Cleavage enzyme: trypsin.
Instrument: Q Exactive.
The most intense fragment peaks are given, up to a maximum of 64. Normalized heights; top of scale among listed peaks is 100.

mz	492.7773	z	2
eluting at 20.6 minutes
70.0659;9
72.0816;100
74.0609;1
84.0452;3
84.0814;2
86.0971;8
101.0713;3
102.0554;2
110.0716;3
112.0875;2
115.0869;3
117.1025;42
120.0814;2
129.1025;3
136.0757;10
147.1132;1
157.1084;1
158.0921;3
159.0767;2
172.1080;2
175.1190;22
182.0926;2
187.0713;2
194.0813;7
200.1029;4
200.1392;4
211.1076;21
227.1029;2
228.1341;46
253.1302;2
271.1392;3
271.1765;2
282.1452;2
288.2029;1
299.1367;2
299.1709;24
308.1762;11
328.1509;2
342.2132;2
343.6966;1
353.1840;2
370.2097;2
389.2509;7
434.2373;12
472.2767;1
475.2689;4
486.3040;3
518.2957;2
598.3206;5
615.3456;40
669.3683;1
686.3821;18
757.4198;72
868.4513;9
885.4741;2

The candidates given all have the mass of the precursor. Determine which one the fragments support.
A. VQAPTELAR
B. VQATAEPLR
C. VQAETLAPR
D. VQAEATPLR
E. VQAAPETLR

The answer is E. Matched b and y fragment ions: 7 for A, 8 for B, 7 for C, 9 for D and 13 for E.

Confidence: near certain
Labelled peaks: immonium P 70.07; immonium V 72.08; immonium T 74.06; immonium E-H2O 84.05; immonium L/I 86.10; immonium Q 101.07; immonium E 102.06; immonium R-NH3 112.09; y1-H2O 157.11; y1-NH3 158.09; int QA-CO 172.11; y1 175.12; int QA 200.10; a2 200.14; b2-NH3 211.11; int PE 227.10; b2 228.13; int QAA 271.14; a3 271.18; b3-NH3 282.15; y2 288.20; b3 299.17; y5^2 308.18; int PET 328.15; a4 342.21; y6^2 343.70; b4-NH3 353.18; b4 370.21; y3 389.25; y8-H2O^2 434.24; y4 518.30; y5-NH3 598.32; y5 615.35; y6 686.38; y7 757.42; y8-NH3 868.45; y8 885.47